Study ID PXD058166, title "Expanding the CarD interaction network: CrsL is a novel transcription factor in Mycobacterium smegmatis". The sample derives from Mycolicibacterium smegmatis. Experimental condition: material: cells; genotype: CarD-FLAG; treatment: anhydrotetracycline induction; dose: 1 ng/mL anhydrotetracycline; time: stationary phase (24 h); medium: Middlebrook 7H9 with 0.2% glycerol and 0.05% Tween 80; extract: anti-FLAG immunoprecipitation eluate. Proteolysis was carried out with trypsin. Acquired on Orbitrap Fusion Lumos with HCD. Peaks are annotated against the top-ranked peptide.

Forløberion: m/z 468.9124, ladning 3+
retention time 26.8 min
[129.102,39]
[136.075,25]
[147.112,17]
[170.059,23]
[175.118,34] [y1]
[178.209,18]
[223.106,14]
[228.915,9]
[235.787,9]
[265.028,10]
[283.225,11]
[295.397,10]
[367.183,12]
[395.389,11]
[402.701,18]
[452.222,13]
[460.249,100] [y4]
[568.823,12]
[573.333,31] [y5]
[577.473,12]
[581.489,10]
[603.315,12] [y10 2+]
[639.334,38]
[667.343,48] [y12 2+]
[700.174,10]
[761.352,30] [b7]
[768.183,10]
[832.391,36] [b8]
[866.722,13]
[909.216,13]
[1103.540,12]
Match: AGAEREFALGVER, 99%
Chemical formula: C60H97N19O20
Calculated mass: 1403.7157 Da
Precursor mass error: -0.3 ppm
Share of listed intensity explained: 44%
Bond coverage: 6 of 12
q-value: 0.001
Precursor neutral mass: 1403.715 Da